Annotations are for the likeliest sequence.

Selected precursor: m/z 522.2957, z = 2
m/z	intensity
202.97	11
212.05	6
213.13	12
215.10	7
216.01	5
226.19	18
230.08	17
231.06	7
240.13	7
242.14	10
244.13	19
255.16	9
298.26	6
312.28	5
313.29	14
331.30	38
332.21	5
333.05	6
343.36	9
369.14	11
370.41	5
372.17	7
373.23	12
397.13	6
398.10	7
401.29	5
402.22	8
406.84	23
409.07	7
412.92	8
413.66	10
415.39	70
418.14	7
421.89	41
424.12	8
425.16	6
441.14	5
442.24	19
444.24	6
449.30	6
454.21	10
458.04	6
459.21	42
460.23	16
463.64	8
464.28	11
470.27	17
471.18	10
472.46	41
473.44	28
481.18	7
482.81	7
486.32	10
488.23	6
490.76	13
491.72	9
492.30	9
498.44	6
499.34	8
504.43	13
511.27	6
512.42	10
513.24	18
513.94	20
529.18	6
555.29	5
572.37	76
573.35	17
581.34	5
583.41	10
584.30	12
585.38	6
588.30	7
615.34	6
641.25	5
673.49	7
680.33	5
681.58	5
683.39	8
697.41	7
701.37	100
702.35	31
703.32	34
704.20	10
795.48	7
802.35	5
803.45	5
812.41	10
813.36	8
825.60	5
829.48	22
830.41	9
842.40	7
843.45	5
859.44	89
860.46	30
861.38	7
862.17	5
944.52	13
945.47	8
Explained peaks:
402.22  y3 +NIR
459.21  y4 +G
572.37  y5 +L
701.37  y6 +E
829.48  y7 +K
415.39  y7^2
944.52  y8 +D
215.10  b2 +VD
442.24  y4-NH3
555.29  y5-NH3
683.39  y6-H2O
454.21  b4-H2O
444.24  a4
513.24  precursor-H2O^2
460.23  y4 isotope
573.35  y5 isotope
702.35  y6 isotope
830.41  y7 isotope
945.47  y8 isotope
Matches:
1) VDKELGNIR | 99%
Formula: C44H78N14O15
Monoisotopic mass: 1042.5771 Da
Precursor mass error: -0.2 ppm
Explained intensity: 34%

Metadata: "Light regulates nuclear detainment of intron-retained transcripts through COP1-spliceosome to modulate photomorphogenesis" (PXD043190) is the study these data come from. Sample source (organism): Arabidopsis thaliana. Sample conditions: genotype: DCS6 overexpression (YFP tag); treatment: immunoprecipitation bait DCS6 (YFP tag). The protease here was trypsin. Spectra were recorded on Orbitrap Fusion using HCD fragmentation. Fragments were measured at unit resolution, so match them within 0.5 m/z.